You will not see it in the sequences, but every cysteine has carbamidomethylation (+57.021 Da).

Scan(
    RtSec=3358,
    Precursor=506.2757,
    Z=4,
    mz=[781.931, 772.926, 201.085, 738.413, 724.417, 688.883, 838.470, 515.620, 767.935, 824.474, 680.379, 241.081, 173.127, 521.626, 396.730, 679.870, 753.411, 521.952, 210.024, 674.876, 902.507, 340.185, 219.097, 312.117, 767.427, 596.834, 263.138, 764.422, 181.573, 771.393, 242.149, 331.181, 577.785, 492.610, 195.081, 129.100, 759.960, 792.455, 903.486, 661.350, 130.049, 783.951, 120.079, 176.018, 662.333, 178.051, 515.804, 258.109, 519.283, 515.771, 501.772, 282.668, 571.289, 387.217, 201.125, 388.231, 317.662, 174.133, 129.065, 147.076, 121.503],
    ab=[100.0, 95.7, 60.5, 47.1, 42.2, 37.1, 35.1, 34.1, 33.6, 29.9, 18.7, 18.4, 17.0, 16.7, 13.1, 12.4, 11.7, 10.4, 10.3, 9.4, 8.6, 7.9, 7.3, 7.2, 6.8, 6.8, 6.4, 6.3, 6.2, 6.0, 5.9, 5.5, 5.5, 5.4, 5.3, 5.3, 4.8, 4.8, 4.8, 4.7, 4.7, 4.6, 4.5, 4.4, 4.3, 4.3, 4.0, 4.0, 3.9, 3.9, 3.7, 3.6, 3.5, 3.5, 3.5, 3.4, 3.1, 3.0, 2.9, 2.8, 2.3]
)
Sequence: GHRQLSLPRFPSVSLQEA
Confidence: 90%
Modified residues: none
Error: -3.4 ppm
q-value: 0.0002
Species: Homo sapiens
Residues whose order the peaks leave open: G1-S6, P8-F10, P11-S12, E17-A18
Labelled peaks:
781.931	b14^2+
772.926	b14-H2O^2+
201.085	y2-H2O
738.413	b13^2+
688.883	b12^2+
838.470	b15^2+
680.379	b12-NH3^2+
173.127	int(LS-CO)
521.626	b14^3+
396.730	b7^2+
679.870	b12-H2O^2+
902.507	b16^2+
340.185	b6^2+
219.097	y2
596.834	b10^2+
242.149	int(QL)
331.181	b6-H2O^2+
492.610	b13^3+
792.455	b7
661.350	b6-H2O
120.079	imm. F
662.333	b6-NH3
258.109	int(QE)
501.772	precursor-H2O^4+
201.125	int(LS)

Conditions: Material from Homo sapiens was analysed. The sample: material: tear fluid; extract: endogenous peptides (10 kDa filtrate). These are peptides measured without any protease digest. The peptide ions were fragmented by HCD; the mass spectrometer was Orbitrap Eclipse.